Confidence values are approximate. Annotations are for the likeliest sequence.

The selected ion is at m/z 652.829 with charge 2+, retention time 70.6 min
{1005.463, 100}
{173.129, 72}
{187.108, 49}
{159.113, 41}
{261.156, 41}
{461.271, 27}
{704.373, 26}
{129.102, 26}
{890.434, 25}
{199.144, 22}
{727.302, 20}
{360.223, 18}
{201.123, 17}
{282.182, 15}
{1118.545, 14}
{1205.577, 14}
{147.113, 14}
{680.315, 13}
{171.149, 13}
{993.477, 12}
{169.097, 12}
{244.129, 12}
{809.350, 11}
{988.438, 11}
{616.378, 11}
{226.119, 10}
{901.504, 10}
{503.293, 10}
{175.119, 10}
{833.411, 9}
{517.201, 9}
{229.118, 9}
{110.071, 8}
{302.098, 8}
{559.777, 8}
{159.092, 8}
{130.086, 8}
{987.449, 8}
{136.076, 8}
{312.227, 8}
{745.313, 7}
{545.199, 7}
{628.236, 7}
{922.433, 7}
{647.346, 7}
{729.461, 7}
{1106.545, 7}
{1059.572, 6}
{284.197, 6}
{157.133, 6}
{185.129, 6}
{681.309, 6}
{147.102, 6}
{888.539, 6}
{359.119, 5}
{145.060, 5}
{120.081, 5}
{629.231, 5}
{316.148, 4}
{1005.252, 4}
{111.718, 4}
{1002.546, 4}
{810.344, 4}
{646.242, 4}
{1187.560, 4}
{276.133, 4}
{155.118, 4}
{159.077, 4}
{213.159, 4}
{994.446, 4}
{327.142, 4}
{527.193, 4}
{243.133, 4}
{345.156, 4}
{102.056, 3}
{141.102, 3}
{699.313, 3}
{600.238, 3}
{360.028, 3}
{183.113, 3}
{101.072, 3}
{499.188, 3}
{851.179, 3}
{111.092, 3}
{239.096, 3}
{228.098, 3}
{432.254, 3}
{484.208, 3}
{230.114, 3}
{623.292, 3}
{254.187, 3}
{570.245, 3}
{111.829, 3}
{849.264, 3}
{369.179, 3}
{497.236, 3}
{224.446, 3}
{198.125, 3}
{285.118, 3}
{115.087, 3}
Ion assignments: 147.11: y1, 261.16: y2, 360.22: y3, 461.27: y4, 647.35: y5, 704.37: y6, 833.41: y7, 890.43: y8, 1005.46: y9, 1118.55: y10, 559.78: y10(2+), 1205.58: y11, 187.11: b2, 129.10: y1-H2O, 130.09: y1-NH3, 244.13: y2-NH3, 987.45: y9-H2O, 988.44: y9-NH3, 1187.56: y11-H2O, 169.10: b2-H2O, 282.18: b3-H2O, 159.11: a2, 173.13: int SI-CO, 183.11: int SI-H2O, 201.12: int SI, 229.12: int IN(+0.98), 302.10: int N(+0.98)GE, 316.15: int SIN(+0.98), 327.14: int GWT-H2O, 345.16: int GWT, 359.12: int N(+0.98)GEG, 102.06: imm(E), 159.09: imm(W)
ID: VSIN(+0.98)GEGWTVNK
Chance of being right: 99%
Modifications: deamidation on N4; Matched intensity: 61%; Cleavages seen: 11 of 11; Neutral mass: 1303.643 Da; Residues whose order the peaks leave open: none

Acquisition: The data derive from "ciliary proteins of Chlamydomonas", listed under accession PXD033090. organism=Chlamydomonas reinhardtii. Conditions of this sample: strain: 21gr (CC-1690, mt+); genotype: wild type; material: cilia. Digest: trypsin. Fragmentation: HCD; instrument: Q Exactive HF.